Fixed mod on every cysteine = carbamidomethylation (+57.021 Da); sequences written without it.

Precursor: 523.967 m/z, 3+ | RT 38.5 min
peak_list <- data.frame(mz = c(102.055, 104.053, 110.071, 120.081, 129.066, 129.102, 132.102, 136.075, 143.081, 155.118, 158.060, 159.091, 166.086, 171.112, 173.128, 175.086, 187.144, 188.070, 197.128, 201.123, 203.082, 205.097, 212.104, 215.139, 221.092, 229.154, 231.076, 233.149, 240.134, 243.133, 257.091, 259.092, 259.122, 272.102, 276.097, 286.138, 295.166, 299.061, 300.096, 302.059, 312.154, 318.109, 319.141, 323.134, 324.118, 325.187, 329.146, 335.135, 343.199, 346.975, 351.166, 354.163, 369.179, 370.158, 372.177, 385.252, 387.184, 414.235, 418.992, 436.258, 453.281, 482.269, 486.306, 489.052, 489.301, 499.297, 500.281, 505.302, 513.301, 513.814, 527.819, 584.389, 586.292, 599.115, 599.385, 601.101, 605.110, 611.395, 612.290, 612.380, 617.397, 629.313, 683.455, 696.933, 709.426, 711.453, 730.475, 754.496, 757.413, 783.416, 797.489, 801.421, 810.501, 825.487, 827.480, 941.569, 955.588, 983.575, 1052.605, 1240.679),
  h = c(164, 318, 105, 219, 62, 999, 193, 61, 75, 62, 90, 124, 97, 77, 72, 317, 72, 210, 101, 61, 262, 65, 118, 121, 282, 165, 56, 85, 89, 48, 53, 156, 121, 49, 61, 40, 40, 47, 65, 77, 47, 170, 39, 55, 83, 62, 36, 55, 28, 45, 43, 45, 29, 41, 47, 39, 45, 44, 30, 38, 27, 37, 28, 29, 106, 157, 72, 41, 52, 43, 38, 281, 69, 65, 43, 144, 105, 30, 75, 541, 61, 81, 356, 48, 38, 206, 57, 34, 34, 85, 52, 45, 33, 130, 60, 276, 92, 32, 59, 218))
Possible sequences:
1. KEEIEPNLKKGATL (prob. 0.90)
Modifications: none
Elemental formula: C69H120N18O23
Backbone bonds with an ion: 7 of 13
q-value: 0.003
Protein match: Ketol-acid reductoisomerase (NADP(+)) (ilvC, Q9HVA2)
Location: 90-103
Residues whose order the peaks leave open: K1-E3, I4-E5, P6-N7, K10-A12
Interpreted peaks: 102.055 [immonium E] | 132.102 [y1+] | 215.139 [y2-H2O+] | 233.149 [y2+] | 240.134 [b2-H2O+] | 343.199 [y4-H2O+] | 369.179 [b3-H2O+] | 370.158 [b3-NH3+] | 387.184 [b3+] | 482.269 [b4-H2O+] | 489.301 [y5+] | 599.385 [y6-H2O+] | 612.290 [b5-NH3+] | 617.397 [y6+] | 629.313 [b5+] | 730.475 [y7+] | 941.569 [y9+] | 1052.605 [y10-H2O+]

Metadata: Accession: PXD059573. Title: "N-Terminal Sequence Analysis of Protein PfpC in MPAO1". The sample was sourced from Pseudomonas aeruginosa PAO1. A Coomassie-stained gel band of the protein PfpC from Pseudomonas aeruginosa MPAO1 was digested in-gel and analysed by LC-MS/MS. The aim was to map its N-terminal sequence and detect its degradation. The sample: strain: MPAO1; extract: in-gel protease digest. Enzyme used for proteolysis: chymotrypsin. Spectra were acquired on Q Exactive HF.